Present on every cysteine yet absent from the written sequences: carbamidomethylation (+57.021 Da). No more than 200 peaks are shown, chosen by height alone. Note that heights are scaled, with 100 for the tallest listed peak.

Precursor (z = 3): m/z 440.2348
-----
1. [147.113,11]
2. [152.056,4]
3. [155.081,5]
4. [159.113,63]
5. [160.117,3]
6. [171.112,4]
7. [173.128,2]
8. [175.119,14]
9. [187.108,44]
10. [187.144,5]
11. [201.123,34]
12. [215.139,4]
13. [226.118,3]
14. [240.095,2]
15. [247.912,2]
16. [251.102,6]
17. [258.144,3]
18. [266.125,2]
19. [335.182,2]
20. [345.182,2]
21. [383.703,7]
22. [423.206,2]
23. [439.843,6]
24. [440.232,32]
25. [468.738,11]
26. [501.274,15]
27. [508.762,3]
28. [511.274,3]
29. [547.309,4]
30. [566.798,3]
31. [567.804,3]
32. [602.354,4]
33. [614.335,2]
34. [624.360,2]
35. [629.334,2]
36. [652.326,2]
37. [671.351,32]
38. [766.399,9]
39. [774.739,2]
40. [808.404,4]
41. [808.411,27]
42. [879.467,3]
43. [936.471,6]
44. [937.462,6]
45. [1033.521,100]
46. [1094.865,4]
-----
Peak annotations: 1033.521 y9+, 159.113 a2+, 187.108 b2+, 671.351 y5+, 440.232 prec+++, 808.411 y6+, 175.119 y1+, 468.738 y8++, 936.471 y8+, 155.081 internal PG, 171.112 internal GL, 160.117 a2+ M+1, 226.118 internal PGA, 566.798 y10++, 614.335 y4+, 345.182 y9+++, 266.125 internal GAH
Plausible peptides:
- SVVPGAHGLYYR - very strong
PTMs: none | Formula: C61H91N17O16 | Calculated mass: 1317.6830 Da | Mass error: -0.3 ppm | Explained intensity: 70% | Backbone bonds with an ion: 7 of 11 | Source protein: AMPK1_CBM domain-containing protein (CELE_F46H5.7, H2L049) | Observed mass: 1317.683 Da | Peptide ends: one end was not made by the enzyme

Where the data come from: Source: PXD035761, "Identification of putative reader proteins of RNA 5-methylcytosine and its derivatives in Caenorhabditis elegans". The sample material stems from Caenorhabditis elegans. Recorded for this sample: material: whole worm lysate, RNA bait pulldown; time: gravid adult; medium: NGM plates with E. coli HB101. Proteins were cut into peptides with trypsin. Measurements were performed with Q Exactive as the instrument. Peaks come from MaxQuant's processed lists, in which most multiply charged fragments are given as 1+.